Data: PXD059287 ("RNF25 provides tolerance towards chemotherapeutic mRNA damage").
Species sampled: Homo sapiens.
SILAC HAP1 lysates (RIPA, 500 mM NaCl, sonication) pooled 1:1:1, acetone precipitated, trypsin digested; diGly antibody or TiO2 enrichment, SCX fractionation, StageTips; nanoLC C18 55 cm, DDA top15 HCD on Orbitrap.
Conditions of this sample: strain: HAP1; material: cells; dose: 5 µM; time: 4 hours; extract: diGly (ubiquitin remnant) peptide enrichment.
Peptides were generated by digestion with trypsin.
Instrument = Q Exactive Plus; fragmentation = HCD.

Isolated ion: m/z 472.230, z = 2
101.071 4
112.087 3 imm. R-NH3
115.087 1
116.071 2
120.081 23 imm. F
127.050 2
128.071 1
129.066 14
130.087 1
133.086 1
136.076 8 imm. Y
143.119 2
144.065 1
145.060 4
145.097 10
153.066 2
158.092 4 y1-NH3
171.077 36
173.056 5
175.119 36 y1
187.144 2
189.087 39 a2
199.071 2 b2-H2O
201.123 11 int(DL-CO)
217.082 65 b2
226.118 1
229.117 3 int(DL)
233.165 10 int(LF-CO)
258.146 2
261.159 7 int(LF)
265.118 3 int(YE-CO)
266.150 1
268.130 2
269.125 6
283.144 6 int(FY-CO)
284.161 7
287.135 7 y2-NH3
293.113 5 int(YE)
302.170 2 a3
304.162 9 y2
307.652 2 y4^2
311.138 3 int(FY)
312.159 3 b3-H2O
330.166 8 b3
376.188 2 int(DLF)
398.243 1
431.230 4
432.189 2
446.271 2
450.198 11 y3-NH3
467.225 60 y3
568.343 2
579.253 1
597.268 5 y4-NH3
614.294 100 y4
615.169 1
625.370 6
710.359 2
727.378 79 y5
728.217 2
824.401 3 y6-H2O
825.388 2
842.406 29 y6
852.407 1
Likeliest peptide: TDLFYER
P(correct): 99%
Close rivals: -
Modified residues: none; Molecular formula: C43H62N10O14; Calculated monoisotopic mass: 942.4447 Da; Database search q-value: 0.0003; From protein: PHD finger-like domain-containing protein 5A (PHF5A, Q7RTV0); Protein positions: 96-102; Neutral mass: 942.445 Da